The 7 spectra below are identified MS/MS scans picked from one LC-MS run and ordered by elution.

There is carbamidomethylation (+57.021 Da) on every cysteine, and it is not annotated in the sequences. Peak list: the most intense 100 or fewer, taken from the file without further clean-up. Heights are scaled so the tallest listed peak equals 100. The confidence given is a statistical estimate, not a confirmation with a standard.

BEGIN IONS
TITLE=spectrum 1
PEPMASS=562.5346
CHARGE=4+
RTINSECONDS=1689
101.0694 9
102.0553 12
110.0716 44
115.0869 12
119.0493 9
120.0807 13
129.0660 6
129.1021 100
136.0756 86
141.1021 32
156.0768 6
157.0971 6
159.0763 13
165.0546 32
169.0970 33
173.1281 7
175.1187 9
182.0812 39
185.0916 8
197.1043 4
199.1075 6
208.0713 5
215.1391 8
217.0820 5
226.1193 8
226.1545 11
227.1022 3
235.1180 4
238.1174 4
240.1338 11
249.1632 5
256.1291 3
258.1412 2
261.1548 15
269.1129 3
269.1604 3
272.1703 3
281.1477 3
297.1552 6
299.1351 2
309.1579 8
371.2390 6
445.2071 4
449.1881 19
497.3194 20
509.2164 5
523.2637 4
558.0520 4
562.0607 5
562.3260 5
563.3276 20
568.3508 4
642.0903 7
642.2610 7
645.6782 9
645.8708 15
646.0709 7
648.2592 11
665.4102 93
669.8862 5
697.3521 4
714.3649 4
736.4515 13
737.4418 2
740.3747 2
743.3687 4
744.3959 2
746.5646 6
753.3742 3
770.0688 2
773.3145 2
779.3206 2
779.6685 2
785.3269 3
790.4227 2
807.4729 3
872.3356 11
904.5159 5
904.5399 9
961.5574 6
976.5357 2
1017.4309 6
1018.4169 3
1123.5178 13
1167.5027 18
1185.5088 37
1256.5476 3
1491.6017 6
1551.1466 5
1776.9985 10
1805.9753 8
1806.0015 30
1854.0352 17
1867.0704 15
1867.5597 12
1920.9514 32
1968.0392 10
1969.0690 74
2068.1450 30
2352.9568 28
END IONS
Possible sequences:
1. ASPAPSAHTSYSEGPAAPAPKPR, very high, 99%
Mods: none; Precursor mass error: +0.6 ppm; Backbone bonds with an ion: 13 of 22; Protein's organism: Mus musculus
Peak annotations:
imm. E 102.06
imm. H 110.07
imm. Y 136.08
b2 159.08
y1 175.12
internal GPA 226.12
b3-H2O 238.12
internal PAA 240.13
y4^2+ 249.16
b3 256.13
y2 272.17
internal GPAA 297.16
b4-H2O 309.16
b10-H2O^2+ 445.21
y4 497.32
y5 568.35
y6 665.41
y14^2+ 714.36
y7 736.45
y8 807.47
y9 904.54
y10 961.56
y19 1920.95

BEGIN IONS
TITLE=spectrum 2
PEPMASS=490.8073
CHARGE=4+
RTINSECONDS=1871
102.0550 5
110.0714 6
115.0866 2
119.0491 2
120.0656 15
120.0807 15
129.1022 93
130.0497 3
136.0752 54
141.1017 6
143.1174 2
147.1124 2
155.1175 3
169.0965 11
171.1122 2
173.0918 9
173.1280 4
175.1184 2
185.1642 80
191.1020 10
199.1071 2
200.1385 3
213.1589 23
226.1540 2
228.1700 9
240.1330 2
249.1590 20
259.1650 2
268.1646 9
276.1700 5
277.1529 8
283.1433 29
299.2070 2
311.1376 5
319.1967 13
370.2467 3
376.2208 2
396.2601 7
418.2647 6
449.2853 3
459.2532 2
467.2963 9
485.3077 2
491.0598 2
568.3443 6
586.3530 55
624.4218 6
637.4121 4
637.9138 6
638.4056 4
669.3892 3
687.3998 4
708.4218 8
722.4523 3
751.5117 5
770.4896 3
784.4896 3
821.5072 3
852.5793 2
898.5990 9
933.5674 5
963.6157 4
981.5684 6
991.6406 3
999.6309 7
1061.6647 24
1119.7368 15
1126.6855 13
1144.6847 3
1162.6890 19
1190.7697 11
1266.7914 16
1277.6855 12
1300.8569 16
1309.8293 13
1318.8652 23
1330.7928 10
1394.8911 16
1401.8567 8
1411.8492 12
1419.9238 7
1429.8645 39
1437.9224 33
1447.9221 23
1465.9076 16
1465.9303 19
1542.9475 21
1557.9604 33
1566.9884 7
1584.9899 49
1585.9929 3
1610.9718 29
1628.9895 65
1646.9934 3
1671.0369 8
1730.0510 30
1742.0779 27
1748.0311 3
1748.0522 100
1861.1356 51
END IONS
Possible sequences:
1. VLYFKLRPKKTPAVKAT, very high, 99%
Mods: none; Precursor mass error: -1.7 ppm; Backbone bonds with an ion: 11 of 16; Protein's organism: Mus musculus
Peak annotations:
y1-H2O 102.06
y1 120.07
imm. F 120.08
imm. Y 136.08
internal PA-CO 141.10
internal AV-CO 143.12
internal PA 169.10
internal AV 171.11
y2-H2O 173.09
a2 185.16
y2 191.10
internal TP 199.11
internal KA 200.14
b2 213.16
internal PK 226.15
internal VK 228.17
internal LY-CO 249.16
internal PAV 268.16
internal FK 276.17
internal LY 277.15
internal YF-CO 283.14
internal AVK 299.21
internal YF 311.14
y3 319.20
internal AVKA 370.25
b3 376.22
internal PAVK 396.26
y4 418.26
internal PAVKA 467.30
y6-H2O 568.34
y6 586.35
b10^2+ 637.41
b10^2+ 13C 637.91
y7-H2O 669.39
y7 687.40
y14-NH3^2+ 784.49
b14^2+ 821.51
y12 1309.83
y13-H2O 1419.92
y13 1437.92
b13 1542.95
y14-H2O 1566.99
y14 1584.99
y14 13C 1585.99
y15-H2O 1730.05
y15 1748.05
y16 1861.14

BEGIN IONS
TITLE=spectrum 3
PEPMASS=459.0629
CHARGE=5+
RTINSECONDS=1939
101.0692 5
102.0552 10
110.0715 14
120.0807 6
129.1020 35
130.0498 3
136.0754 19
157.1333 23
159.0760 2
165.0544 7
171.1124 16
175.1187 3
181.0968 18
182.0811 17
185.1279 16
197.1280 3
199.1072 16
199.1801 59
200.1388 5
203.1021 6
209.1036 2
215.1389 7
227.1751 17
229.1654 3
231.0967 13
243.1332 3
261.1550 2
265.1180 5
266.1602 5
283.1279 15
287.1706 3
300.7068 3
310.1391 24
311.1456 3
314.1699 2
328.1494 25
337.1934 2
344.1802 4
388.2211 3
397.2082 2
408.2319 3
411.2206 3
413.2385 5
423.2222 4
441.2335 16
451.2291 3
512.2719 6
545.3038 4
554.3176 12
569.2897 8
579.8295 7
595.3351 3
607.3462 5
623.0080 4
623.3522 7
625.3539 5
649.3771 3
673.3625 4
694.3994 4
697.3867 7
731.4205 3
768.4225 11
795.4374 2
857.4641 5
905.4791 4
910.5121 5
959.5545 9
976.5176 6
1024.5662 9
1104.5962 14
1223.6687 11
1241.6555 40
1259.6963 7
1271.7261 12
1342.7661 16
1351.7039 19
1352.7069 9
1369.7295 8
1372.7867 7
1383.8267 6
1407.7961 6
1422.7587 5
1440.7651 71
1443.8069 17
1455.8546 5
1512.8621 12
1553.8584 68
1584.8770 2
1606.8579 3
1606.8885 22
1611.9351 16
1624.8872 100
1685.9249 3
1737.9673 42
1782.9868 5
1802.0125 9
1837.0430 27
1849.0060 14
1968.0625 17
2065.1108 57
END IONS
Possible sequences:
1. LIPTEIALAQHKAHAKSAKTY, very high, 99%
Mods: none; Precursor mass error: -0.7 ppm; Backbone bonds with an ion: 16 of 20; Protein's organism: Mus musculus
Peak annotations:
imm. Q 101.07
imm. E 102.06
imm. H 110.07
imm. Y 136.08
internal IA-CO 157.13
internal SA 159.08
internal PT-CO 171.11
internal PT-H2O 181.10
y1 182.08
internal IA 185.13
internal PT 199.11
a2 199.18
internal KA 200.14
internal TE-CO 203.10
internal AH 209.10
internal EI-CO 215.14
b2 227.18
internal TE 231.10
internal EI 243.13
y2-H2O 265.12
internal HK 266.16
y2 283.13
internal AKS 287.17
internal PTE-H2O 310.14
internal PTE-H2O 13C 311.15
internal EIA 314.17
internal PTE 328.15
internal TEI 344.18
internal KAHA 408.23
y3 411.22
internal IPTE 441.23
internal PTEIA 512.27
b5 554.32
y5 569.29
y17^3+ 623.01
internal PTEIAL 625.35
b12-H2O^2+ 649.38
y6 697.39
y7 768.42
y8 905.48
y9 976.52
y11-H2O 1223.67
y12-H2O 1351.70
y12-H2O 13C 1352.71
y12 1369.73
y13-H2O 1422.76
y13 1440.77
y14 1553.86
y15-H2O 1606.89
y15 1624.89
y16 1737.97
y17-H2O 1849.01
y18 1968.06
y19 2065.11

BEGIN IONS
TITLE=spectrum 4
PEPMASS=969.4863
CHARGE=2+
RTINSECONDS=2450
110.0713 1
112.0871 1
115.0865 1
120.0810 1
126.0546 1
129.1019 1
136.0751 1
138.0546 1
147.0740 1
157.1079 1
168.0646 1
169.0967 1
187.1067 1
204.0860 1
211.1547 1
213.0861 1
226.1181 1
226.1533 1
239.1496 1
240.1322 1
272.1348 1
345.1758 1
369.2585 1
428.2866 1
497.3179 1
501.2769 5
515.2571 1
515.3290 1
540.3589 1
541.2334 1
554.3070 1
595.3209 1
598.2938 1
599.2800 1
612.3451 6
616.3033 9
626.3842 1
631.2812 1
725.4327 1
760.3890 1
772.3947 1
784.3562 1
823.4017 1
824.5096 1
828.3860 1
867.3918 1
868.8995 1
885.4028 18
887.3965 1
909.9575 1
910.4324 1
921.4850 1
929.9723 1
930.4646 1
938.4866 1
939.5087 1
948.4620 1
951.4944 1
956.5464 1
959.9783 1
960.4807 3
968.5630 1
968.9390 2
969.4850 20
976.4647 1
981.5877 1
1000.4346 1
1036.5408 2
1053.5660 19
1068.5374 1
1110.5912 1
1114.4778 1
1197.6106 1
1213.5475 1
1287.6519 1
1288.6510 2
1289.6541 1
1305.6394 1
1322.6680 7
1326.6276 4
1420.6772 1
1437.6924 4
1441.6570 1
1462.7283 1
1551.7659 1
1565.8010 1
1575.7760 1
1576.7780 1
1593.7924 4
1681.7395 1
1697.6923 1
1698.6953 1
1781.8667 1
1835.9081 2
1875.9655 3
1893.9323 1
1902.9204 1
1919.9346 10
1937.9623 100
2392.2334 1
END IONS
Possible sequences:
1. RVLQDLVNDGPDDRPAGT, high, 90%
Mods: none; Precursor mass error: -1.1 ppm; Backbone bonds with an ion: 13 of 17; Protein's organism: Mus musculus
Peak annotations:
imm. R-NH3 112.09
internal PA 169.10
internal PD 213.09
internal PAG 226.12
b2-NH3 239.15
internal DR 272.13
y4 345.18
b3 369.26
b4 497.32
y5 501.28
b5-NH3 595.32
y6-H2O 598.29
y6-NH3 599.28
b5 612.35
y6 616.30
b6 725.43
y8 828.39
y9-H2O 867.39
y9 885.40
b17^2+ 909.96
parent-H2O^2+ 960.48
parent^2+ 969.49
y10 1000.43
b9-NH3 1036.54
b9 1053.57
b10 1110.59
y11 1114.48
y12 1213.55
b12-NH3 1305.64
b12 1322.67
y13 1326.63
b13-NH3 1420.68
b13 1437.69
y14 1441.66
a14 1565.80
b14-H2O 1575.78
b14-NH3 1576.78
b14 1593.79
y17 1781.87
parent 1937.96

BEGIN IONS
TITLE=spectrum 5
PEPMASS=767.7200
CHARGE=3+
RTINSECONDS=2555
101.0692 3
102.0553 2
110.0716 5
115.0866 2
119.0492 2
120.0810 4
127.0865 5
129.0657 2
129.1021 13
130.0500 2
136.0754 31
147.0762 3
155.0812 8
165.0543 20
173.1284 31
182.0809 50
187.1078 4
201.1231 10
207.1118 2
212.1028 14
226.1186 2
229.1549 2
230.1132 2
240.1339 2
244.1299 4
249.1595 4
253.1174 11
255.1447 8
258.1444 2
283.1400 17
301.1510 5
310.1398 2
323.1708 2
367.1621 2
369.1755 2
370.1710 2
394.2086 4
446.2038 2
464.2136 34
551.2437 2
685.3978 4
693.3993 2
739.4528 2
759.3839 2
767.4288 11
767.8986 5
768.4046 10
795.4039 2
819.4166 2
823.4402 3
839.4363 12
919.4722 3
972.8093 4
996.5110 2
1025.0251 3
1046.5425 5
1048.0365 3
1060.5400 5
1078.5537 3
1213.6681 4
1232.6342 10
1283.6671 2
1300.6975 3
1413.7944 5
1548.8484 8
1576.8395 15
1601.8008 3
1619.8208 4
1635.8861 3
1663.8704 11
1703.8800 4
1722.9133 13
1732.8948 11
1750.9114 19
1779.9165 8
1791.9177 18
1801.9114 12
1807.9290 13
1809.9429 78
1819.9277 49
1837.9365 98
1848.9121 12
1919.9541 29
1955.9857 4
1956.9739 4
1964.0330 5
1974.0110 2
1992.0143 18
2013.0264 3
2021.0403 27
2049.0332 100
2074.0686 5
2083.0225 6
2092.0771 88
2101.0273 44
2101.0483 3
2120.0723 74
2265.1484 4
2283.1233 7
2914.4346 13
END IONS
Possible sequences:
1. SLGSALRPSTSRSLYSSSPGGAY, very high, 99%
Mods: none; Precursor mass error: -0.7 ppm; Backbone bonds with an ion: 13 of 22; Protein's organism: Mus musculus
Peak annotations:
internal PG-CO 127.09
internal GA 129.07
imm. Y 136.08
internal PG 155.08
a2 173.13
y1 182.08
b2 201.12
internal PGG 212.10
b3-H2O 240.13
y2 253.12
b3 258.14
internal PGGA 283.14
y3 310.14
y4 367.16
y5 464.21
y6 551.24
b7 685.40
b16-H2O^2+ 823.44
b18^2+ 919.47
b20^2+ 996.51
b21^2+ 1025.03
b22^2+ 1060.54
b12 1213.67
b13-NH3 1283.67
b13 1300.70
a15 1548.85
b15 1576.84
a16 1635.89
b16 1663.87
a17 1722.91
b17-H2O 1732.89
b17 1750.91
a18 1809.94
b18-H2O 1819.93
b18 1837.94
b20-H2O 1974.01
b20 1992.01
a21 2021.04
b21 2049.03
y21-H2O 2083.02
a22 2092.08
y21 2101.03
b22 2120.07

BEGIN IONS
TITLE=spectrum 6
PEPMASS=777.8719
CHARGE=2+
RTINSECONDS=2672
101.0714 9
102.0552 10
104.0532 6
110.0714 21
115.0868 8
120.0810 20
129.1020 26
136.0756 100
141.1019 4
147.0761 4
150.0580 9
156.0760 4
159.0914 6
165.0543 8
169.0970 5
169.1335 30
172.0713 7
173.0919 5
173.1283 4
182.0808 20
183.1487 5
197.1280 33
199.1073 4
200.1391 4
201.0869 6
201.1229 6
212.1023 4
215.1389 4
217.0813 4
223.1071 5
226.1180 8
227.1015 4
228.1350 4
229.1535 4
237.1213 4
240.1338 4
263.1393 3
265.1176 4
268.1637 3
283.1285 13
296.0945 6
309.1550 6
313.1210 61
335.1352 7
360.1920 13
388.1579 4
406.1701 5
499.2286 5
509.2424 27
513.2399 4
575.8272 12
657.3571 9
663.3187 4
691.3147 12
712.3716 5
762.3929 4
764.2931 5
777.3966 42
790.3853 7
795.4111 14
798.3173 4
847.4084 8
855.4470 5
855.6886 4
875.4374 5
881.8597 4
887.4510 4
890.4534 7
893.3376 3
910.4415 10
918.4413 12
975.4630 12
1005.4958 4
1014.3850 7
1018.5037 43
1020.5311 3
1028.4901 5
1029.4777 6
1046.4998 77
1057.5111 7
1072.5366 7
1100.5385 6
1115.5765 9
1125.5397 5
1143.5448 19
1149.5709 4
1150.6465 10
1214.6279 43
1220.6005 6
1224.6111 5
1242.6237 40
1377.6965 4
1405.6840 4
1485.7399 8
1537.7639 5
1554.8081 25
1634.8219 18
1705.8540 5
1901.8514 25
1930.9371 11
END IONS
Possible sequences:
1. GNYAERVGAGAPVYM, very high, 99%
Mods: none; Precursor mass error: -0.3 ppm; Backbone bonds with an ion: 13 of 14
Peak annotations:
imm. E 102.06
imm. M 104.05
imm. Y 136.08
y1 150.06
b2 172.07
internal GAP 226.12
internal VGA 228.14
internal APV 268.16
y2 313.12
b3 335.14
internal PVY 360.19
b4-H2O 388.16
b4 406.17
y4 509.24
a6 663.32
b6 691.31
a7 762.39
b7 790.39
b8 847.41
b9 918.44
b10 975.46
a11 1018.50
y10 1020.53
b11-H2O 1028.49
b11-NH3 1029.48
b11 1046.50
b12-H2O 1125.54
b12 1143.54
y11 1149.57
a13 1214.63
y12 1220.60
b13-H2O 1224.61
b13 1242.62
a14 1377.70
b14 1405.68

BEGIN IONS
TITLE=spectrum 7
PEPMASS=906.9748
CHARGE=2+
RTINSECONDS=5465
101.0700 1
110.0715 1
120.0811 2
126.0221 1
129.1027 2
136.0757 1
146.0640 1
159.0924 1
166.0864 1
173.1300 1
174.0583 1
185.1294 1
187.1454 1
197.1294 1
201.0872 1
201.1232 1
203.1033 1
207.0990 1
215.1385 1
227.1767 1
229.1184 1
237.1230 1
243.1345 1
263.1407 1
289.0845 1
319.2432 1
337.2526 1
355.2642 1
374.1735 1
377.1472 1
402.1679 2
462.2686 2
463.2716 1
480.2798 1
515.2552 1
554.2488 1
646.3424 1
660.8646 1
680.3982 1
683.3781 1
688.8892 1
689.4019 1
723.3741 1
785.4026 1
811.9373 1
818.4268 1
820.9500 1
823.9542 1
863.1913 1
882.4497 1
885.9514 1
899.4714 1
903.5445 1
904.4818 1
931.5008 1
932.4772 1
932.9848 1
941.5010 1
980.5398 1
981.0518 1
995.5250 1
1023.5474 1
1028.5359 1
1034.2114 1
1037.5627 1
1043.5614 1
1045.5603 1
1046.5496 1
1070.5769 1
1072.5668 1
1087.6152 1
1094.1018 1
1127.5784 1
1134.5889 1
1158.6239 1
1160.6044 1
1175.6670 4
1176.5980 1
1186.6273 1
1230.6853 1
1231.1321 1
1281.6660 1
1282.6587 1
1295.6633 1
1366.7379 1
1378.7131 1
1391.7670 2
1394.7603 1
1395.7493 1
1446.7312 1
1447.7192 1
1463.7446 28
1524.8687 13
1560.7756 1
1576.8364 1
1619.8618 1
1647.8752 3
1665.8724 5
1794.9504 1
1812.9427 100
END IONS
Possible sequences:
1. (ac)-MDILFRIRGGFDLAF, high, 90%
Mods: acetylation on the N-terminus; Precursor mass error: -2.3 ppm; Backbone bonds with an ion: 10 of 14; Protein's organism: Mus musculus
Peak annotations:
imm. F 120.08
a1 146.06
y1 166.09
b1 174.06
y2 237.12
b2 289.08
a3 374.17
internal GGFD 377.15
b3 402.17
b4 515.26
b12-H2O^2+ 723.37
y14-NH3^2+ 811.94
b6 818.43
y8 882.45
b7 931.50
y9 995.53
b8-NH3 1070.58
b8 1087.62
y10-NH3 1134.59
y11-NH3 1281.67
y11-NH3 13C 1282.66
y12-NH3 1394.76
b12-NH3 1446.73
b12 1463.74
y13 1524.87
b13 1576.84
b14 1647.88
parent 1812.94

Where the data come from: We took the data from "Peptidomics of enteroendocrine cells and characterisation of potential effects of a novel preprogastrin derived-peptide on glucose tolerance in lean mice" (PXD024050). Sample organism: Mus musculus. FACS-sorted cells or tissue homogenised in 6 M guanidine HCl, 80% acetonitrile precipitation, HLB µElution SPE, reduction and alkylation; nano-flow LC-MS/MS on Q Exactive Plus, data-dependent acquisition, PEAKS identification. The peptides were analyzed without enzymatic digestion.